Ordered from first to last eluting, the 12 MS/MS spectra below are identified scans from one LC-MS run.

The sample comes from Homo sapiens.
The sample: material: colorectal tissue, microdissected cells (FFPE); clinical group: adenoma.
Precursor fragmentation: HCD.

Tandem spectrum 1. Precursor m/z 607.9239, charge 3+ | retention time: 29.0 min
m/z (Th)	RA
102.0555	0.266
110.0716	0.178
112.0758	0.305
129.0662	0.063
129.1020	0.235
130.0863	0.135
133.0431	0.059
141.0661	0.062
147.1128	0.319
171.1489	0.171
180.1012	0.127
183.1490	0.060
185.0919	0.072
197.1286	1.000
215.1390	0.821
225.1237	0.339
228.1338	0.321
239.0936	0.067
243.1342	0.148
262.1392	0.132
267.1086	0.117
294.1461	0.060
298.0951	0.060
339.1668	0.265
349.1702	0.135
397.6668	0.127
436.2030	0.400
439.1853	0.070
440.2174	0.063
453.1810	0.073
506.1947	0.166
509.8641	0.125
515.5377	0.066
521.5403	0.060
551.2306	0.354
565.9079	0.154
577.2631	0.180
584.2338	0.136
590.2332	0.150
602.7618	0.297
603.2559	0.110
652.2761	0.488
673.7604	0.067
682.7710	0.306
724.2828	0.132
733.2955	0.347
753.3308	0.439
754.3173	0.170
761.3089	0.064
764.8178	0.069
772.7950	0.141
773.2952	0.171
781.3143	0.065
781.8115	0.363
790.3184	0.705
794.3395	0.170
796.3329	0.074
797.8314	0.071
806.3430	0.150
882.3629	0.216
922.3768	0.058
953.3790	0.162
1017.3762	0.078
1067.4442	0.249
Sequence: ELNTC[Carbamidomethyl]HGQETTDSSDK
Assignment confidence: confident
Identified fragments: 215.14 a2+; 790.32 y14++; 652.28 y6+; 753.33 y7+; 436.20 y4+; 781.81 y14-NH3++; 551.23 y5+; 733.30 y13++; 225.12 b2-H2O+; 228.13 int LN; 147.11 y1+; 682.77 y12++; 602.76 y11++; 102.06 a1+; 339.17 b3-H2O+; 1067.44 y10+; 129.10 y1-H2O+; 882.36 y8+; 110.07 Imm-H; 243.13 b2+; 130.09 y1-NH3+; 349.17 y3+; 724.28 y13-H2O++; 262.14 y2+; 397.67 b7-H2O++; 673.76 y12-H2O++; 781.31 y14-H2O++; 440.22 b4-H2O+; 298.10 int C[Carbamidomethyl]H; 133.04 Imm-C(cam); 922.38 b8-H2O+

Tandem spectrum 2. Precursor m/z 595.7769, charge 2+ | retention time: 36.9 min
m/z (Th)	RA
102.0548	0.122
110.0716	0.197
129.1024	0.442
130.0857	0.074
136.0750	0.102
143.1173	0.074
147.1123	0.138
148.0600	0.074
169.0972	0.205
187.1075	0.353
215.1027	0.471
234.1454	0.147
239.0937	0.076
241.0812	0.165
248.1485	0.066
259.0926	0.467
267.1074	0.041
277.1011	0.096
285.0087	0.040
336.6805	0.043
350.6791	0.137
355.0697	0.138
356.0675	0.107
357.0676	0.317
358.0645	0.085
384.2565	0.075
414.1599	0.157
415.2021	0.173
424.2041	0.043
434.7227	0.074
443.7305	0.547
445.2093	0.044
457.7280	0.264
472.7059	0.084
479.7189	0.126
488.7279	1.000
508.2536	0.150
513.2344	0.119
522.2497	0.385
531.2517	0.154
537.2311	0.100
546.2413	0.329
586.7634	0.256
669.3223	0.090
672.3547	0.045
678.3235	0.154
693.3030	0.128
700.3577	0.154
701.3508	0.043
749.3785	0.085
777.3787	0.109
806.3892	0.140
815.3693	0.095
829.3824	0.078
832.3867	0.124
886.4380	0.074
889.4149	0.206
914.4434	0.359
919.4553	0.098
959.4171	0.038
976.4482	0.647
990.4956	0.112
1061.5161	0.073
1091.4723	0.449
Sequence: VDSGYRVHEE
Assignment confidence: confident
Identified fragments: 488.73 y8++; 976.45 y8+; 215.10 b2+; 259.09 y2-H2O+; 1091.47 y9+; 522.25 b9++; 914.44 b8+; 187.11 a2+; 546.24 y9++; 457.73 b8++; 586.76 precursor-H2O++; 889.41 y7+; 110.07 Imm-H; 414.16 y3+; 678.32 b6+; 479.72 y8-H2O++; 832.39 y6+; 102.05 Imm-E; 513.23 y4+; 777.38 b7+; 136.08 Imm-Y; 537.23 y9-H2O++; 277.10 y2+; 815.37 y6-NH3+; 669.32 y5+; 148.06 y1+; 445.21 y7++; 267.11 int HE; 959.42 y8-NH3+

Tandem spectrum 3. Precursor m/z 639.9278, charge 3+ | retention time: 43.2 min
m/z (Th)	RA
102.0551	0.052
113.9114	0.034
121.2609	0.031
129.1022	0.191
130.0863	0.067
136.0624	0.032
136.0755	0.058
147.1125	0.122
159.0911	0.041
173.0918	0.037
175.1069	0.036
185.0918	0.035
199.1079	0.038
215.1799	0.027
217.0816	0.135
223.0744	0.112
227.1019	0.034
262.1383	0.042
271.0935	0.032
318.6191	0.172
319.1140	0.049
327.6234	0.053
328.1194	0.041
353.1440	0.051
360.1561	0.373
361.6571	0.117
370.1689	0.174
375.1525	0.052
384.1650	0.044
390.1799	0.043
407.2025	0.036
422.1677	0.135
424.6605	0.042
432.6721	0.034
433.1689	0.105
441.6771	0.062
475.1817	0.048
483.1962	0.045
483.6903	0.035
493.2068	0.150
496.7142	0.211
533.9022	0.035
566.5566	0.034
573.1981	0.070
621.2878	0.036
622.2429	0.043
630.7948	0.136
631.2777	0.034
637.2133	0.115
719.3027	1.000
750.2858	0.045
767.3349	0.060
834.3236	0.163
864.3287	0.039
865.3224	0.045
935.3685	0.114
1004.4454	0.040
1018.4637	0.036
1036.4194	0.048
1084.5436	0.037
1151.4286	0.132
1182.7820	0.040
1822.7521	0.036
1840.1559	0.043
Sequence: QC[Carbamidomethyl]HNNIDTTDPEAC[Carbamidomethyl]DK
Assignment confidence: confident
Identified fragments: 719.30 y6+; 360.16 y6++; 129.10 y1-H2O+; 318.62 b5-H2O++; 834.32 y7+; 493.21 y4+; 217.08 int DT; 422.17 y3+; 147.11 y1+; 637.21 b5-NH3+; 935.37 y8+; 433.17 b7-NH3++; 573.20 int PEAC[Carbamidomethyl]D; 130.09 y1-NH3+; 441.68 b7++; 767.33 b6+; 327.62 b5++; 102.06 Imm-E; 319.11 b5-NH3++; 1036.42 y9+; 750.29 b6-NH3+; 865.32 b7-NH3+; 483.20 b8-H2O++; 384.17 b6++; 622.24 y5+; 262.14 y2+; 864.33 b7-H2O+; 199.11 int PE-CO; 483.69 b8-NH3++; 432.67 b7-H2O++; 227.10 int PE

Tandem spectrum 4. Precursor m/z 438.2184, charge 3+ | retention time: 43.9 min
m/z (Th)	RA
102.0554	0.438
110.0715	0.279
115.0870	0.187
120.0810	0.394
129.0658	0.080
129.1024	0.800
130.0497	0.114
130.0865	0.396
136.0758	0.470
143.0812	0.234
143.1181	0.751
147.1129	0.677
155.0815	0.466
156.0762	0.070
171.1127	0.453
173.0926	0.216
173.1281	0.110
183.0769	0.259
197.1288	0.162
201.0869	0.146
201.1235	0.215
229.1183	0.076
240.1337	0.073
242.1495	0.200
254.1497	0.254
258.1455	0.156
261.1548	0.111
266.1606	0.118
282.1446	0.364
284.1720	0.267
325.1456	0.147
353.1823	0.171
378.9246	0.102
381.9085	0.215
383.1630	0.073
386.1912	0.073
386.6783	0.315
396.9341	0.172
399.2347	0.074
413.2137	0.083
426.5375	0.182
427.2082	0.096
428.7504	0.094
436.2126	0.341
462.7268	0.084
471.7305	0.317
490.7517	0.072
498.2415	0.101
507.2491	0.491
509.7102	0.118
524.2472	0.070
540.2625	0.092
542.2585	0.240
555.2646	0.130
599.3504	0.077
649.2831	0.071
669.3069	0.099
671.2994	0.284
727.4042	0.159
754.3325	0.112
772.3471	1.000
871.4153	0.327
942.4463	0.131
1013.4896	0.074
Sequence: EAVAAVTEEEHK
Assignment confidence: confident
Identified fragments: 772.35 y6+; 129.10 y1-H2O+; 143.12 int AV-CO; 147.11 y1+; 507.25 y9++; 171.11 int AV; 102.06 a1+; 130.09 y1-NH3+; 282.14 b3-H2O+; 436.21 y7++; 871.42 y7+; 471.73 y8++; 386.68 y6++; 671.30 y5+; 110.07 Imm-H; 284.17 y2+; 183.08 b2-H2O+; 542.26 y4+; 143.08 int AA; 173.09 a2+; 201.12 int VT; 242.15 int AVA; 115.09 int AA-CO; 353.18 b4-H2O+; 201.09 b2+; 942.45 y8+; 266.16 y2-H2O+; 754.33 y6-H2O+; 173.13 int VT-CO; 498.24 y9-H2O++; 427.21 y7-H2O++; 462.73 y8-H2O++; 413.21 y3+; 1013.49 y9+; 524.25 y4-H2O+

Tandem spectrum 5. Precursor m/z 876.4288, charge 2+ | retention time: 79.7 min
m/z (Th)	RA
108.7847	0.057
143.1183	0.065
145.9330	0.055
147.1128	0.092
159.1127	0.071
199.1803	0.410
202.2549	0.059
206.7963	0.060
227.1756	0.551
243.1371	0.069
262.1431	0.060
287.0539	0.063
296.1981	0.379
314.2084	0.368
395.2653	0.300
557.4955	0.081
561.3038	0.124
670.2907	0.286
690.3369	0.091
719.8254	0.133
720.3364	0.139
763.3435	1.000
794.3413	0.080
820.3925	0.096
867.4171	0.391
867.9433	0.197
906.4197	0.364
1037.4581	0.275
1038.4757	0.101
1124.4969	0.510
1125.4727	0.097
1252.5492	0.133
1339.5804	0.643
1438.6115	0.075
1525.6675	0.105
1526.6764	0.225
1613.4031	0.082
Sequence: LLSVSQSMSEEEREK
Assignment confidence: confident
Identified fragments: 763.34 y13++; 1339.58 y11+; 227.18 b2+; 1124.50 y9+; 199.18 a2+; 867.42 precursor-H2O++; 296.20 b3-H2O+; 314.21 b3+; 906.42 y7+; 395.27 b4-H2O+; 670.29 y11++; 1037.46 y8+; 719.83 y12++; 1252.55 y10+; 561.30 y4+; 1525.67 y13+; 147.11 y1+; 690.34 y5+

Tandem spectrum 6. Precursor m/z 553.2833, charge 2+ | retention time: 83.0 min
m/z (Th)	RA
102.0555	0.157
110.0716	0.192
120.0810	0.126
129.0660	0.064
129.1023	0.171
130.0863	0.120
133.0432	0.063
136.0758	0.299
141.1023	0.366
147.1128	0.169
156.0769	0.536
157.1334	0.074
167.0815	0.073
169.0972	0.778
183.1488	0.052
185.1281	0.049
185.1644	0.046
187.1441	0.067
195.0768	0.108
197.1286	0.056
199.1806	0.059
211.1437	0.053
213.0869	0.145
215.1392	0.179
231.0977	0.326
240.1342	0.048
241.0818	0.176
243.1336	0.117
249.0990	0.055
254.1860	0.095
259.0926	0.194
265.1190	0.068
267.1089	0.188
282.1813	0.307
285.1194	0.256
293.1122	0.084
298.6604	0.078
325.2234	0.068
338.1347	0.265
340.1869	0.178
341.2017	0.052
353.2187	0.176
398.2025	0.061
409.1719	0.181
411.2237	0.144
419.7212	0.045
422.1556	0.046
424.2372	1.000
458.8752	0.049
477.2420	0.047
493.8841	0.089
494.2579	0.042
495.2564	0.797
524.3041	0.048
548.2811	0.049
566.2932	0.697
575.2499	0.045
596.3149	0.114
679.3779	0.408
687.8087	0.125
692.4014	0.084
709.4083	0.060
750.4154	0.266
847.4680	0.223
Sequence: EQ[Deamidated]PAIAPIEH
Assignment confidence: confident
Identified fragments: 424.24 y8++; 495.26 y4+; 169.10 int PA; 566.29 y5+; 156.08 y1+; 679.38 y6+; 141.10 int PA-CO; 231.10 a2+; 282.18 int PAI; 750.42 y7+; 338.13 b3-H2O+; 285.12 y2+; 847.47 y8+; 259.09 b2+; 110.07 Imm-H; 267.11 y2-H2O+; 409.17 b4-H2O+; 215.14 int IE-CO; 340.19 int PIE; 241.08 b2-H2O+; 353.22 int PAIA; 102.06 a1+; 411.22 int Q[Deamidated]PAI; 243.13 int IE; 157.13 int AI-CO; 398.20 y3+; 211.14 int PI; 183.15 int PI-CO; 548.28 y5-H2O+; 185.13 int AI; 477.24 y4-H2O+

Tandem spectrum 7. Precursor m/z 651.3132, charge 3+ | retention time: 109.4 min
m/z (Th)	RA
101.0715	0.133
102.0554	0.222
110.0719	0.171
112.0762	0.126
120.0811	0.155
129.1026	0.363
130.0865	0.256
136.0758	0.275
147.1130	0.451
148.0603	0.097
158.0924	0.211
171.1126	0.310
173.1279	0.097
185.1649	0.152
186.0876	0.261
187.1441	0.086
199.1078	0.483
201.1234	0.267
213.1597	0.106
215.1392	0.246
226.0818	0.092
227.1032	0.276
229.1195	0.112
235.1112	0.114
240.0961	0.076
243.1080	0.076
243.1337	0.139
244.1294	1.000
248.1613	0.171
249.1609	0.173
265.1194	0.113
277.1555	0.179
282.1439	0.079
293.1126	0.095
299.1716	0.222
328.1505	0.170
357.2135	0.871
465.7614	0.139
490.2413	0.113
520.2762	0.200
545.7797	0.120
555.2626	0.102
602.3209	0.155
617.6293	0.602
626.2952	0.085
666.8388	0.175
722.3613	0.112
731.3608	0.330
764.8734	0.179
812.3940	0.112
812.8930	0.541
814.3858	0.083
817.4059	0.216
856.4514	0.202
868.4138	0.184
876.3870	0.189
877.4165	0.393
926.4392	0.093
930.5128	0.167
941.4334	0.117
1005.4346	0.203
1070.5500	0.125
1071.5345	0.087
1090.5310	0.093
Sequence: TPEYEELC[Carbamidomethyl]PRGPGFATK
Assignment confidence: confident
Identified fragments: 617.63 y16+++; 812.89 y14++; 199.11 b2+; 147.11 y1+; 877.42 y15++; 129.10 y1-H2O+; 731.36 y13++; 171.11 a2+; 136.08 Imm-Y; 130.09 y1-NH3+; 102.06 Imm-E; 868.41 y15-H2O++; 666.84 y12++; 248.16 y2+; 328.15 b3+; 930.51 y9+; 120.08 Imm-F; 602.32 y11++; 465.76 y9++; 545.78 y10++; 722.36 y13-H2O++

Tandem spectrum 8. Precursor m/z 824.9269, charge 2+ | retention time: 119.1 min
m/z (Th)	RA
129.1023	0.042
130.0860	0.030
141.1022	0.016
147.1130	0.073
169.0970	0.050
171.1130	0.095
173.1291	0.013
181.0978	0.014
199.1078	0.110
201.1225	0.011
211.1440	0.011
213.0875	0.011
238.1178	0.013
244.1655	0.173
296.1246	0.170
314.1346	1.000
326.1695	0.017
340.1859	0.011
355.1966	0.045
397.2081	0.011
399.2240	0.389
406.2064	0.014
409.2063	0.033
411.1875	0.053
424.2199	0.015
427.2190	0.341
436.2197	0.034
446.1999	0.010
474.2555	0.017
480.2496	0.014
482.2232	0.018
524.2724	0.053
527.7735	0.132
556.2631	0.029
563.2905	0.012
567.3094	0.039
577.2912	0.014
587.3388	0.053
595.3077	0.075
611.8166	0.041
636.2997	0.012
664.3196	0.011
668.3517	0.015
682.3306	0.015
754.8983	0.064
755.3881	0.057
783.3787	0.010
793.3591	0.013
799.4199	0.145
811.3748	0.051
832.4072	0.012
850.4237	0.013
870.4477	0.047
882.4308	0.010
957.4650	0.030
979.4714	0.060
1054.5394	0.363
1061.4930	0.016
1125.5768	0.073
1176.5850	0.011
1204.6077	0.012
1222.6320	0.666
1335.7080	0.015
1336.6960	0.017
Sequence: PTDLPAPSAPDLTEPK
Assignment confidence: confident
Identified fragments: 314.13 b3+; 1222.63 y12+; 399.22 a4+; 1054.54 y10+; 427.22 b4+; 244.17 y2+; 296.12 b3-H2O+; 799.42 y7+; 527.77 y10++; 199.11 b2+; 171.11 a2+; 595.31 b6+; 147.11 y1+; 1125.58 y11+; 587.34 y5+; 524.27 b5+; 169.10 int PA; 870.45 y8+; 355.20 y3-H2O+; 129.10 y1-H2O+; 611.82 y12++; 567.31 a6+; 409.21 b4-H2O+; 130.09 y1-NH3+; 556.26 int PDLTE; 474.26 y4+; 326.17 int DLP; 141.10 int PA-CO; 1335.71 y13+; 668.35 y13++; 424.22 int PAPSA; 577.29 b6-H2O+; 181.10 b2-H2O+; 850.42 b9+; 1204.61 y12-H2O+; 563.29 y11++; 397.21 int DLPA; 213.09 int PD; 211.14 int LP

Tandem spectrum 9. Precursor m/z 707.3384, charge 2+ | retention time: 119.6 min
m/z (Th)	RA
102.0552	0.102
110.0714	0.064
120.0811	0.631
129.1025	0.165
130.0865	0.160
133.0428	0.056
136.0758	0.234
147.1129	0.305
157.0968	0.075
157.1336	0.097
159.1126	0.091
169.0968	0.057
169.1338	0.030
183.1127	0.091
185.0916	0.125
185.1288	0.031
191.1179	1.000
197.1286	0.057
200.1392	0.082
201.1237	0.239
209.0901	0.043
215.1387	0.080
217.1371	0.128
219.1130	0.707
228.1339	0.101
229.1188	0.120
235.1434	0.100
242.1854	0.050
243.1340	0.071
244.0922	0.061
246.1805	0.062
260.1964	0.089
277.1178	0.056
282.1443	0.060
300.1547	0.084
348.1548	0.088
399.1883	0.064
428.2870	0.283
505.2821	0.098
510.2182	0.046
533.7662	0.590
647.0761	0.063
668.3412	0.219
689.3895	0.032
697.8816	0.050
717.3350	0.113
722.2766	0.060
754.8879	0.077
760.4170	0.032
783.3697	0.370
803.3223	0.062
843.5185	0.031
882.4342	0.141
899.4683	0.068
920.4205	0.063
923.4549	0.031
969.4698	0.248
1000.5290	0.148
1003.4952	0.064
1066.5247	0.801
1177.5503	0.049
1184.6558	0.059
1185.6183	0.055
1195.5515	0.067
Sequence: AFEPSVDYC[Carbamidomethyl]VVK
Assignment confidence: confident
Identified fragments: 191.12 a2+; 1066.52 y9+; 219.11 b2+; 120.08 Imm-F; 533.77 y9++; 783.37 y6+; 147.11 y1+; 969.47 y8+; 136.08 Imm-Y; 668.34 y5+; 129.10 y1-H2O+; 130.09 y1-NH3+; 882.43 y7+; 185.09 int PS; 102.06 Imm-E; 505.28 y4+; 348.15 b3+; 157.10 int PS-CO; 1195.55 y10+; 399.19 int PSVD; 246.18 y2+; 722.28 int PSVDYC[Carbamidomethyl]; 133.04 Imm-C(cam); 277.12 int FE; 1177.55 y10-H2O+

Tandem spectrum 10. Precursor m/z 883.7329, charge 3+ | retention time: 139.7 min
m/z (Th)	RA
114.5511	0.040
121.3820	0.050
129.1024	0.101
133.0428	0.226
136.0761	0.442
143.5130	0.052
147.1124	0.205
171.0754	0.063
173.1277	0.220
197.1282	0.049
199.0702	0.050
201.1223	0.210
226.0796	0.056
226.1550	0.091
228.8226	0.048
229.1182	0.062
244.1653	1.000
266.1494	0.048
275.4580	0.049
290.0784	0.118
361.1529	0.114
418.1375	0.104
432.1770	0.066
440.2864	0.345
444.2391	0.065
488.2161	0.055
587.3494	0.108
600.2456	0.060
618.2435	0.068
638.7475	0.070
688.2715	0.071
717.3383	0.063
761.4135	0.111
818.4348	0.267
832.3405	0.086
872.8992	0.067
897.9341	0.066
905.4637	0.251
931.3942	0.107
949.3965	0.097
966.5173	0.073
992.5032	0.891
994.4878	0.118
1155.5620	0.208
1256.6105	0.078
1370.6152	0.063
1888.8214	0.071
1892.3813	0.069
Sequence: SLC[Carbamidomethyl]EQTMVNSENTYSSGSSFPVPK
Assignment confidence: confident
Identified fragments: 244.17 y2+; 992.50 y10+; 136.08 Imm-Y; 440.29 y4+; 818.43 y8+; 905.46 y9+; 133.04 Imm-C(cam); 173.13 a2+; 201.12 b2+; 1155.56 y11+; 147.11 y1+; 290.08 int C[Carbamidomethyl]E; 361.15 b3+; 761.41 y7+; 587.35 y5+; 931.39 b8-H2O+; 418.14 int C[Carbamidomethyl]EQ; 129.10 y1-H2O+; 949.40 b8+; 226.16 y2-H2O+; 832.34 b7-H2O+; 1256.61 y12+; 618.24 b5+; 444.24 y9-H2O++; 600.25 b5-H2O+; 197.13 int PV

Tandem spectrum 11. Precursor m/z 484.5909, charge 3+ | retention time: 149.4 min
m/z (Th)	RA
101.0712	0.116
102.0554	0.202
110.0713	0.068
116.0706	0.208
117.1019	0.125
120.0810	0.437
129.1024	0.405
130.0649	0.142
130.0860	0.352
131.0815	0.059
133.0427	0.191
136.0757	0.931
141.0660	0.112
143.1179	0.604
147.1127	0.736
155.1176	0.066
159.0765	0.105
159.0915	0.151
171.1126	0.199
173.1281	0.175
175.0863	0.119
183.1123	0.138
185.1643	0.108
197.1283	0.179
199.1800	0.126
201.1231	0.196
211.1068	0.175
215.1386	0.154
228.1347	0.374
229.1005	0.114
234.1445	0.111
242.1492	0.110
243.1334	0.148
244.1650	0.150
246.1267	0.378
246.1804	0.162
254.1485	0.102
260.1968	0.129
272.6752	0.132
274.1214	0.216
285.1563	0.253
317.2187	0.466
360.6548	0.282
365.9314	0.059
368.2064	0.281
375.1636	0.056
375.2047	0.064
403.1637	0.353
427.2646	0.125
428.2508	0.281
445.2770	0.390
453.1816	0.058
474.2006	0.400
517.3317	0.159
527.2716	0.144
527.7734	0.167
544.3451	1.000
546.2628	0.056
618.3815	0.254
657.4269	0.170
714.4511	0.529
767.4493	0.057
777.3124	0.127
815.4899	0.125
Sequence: C[Carbamidomethyl]LEAYTGIVQGLK
Assignment confidence: confident
Identified fragments: 544.35 y5+; 136.08 Imm-Y; 147.11 y1+; 143.12 int GI-CO; 714.45 y7+; 317.22 y3+; 129.10 y1-H2O+; 474.20 b4+; 445.28 y4+; 246.13 a2+; 228.13 int VQ; 403.16 b3+; 130.09 y1-NH3+; 428.25 y4-NH3+; 285.16 int VQG; 274.12 b2+; 102.06 Imm-E; 171.11 int GI; 133.04 a1+; 657.43 y6+; 215.14 int LE-CO; 243.13 int LE; 272.68 y5++; 260.20 y2+; 427.26 y4-H2O+; 815.49 y8+; 101.07 Imm-Q; 141.07 int TG-H2O; 159.08 int TG; 131.08 int TG-CO

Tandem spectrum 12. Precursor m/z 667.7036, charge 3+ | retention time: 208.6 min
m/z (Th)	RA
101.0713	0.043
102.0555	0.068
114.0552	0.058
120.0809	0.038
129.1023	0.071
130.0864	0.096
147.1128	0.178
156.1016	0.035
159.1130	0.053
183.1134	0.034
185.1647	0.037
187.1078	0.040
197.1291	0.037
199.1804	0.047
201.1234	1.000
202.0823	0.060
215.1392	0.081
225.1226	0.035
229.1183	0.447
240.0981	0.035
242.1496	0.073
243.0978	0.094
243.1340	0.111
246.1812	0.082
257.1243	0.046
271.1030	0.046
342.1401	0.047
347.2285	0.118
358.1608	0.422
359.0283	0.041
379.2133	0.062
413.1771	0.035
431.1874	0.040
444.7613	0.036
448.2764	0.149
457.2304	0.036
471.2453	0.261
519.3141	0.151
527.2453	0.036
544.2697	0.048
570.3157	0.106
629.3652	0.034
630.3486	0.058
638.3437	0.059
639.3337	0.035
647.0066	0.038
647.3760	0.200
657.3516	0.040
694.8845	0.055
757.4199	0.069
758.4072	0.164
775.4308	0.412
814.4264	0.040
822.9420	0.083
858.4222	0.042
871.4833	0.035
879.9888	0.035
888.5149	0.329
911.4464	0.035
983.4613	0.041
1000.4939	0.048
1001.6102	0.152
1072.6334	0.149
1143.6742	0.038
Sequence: DIELVSNSAALIQQATTVK
Assignment confidence: confident
Identified fragments: 201.12 a2+; 229.12 b2+; 358.16 b3+; 775.43 y7+; 888.51 y8+; 471.25 b4+; 647.38 y6+; 147.11 y1+; 758.41 y7-NH3+; 519.31 y5+; 1072.63 y10+; 448.28 y4+; 347.23 y3+; 243.13 int IE; 570.32 b5+; 130.09 y1-NH3+; 246.18 y2+; 215.14 int IE-CO; 242.15 int IQ; 129.10 y1-H2O+; 757.42 y7-H2O+; 102.06 Imm-E; 379.21 y7-H2O++; 202.08 int SN; 630.35 y6-NH3+; 159.11 int VS-CO; 1000.49 b10+; 257.12 int QQ; 101.07 Imm-Q; 858.42 b8+; 983.46 b10-NH3+; 657.35 b6+; 187.11 int VS; 1143.67 y11+; 444.76 y8++; 871.48 y8-NH3+; 639.33 b6-H2O+; 911.45 b9-H2O+; 225.12 int IE-H2O; 629.37 y6-H2O+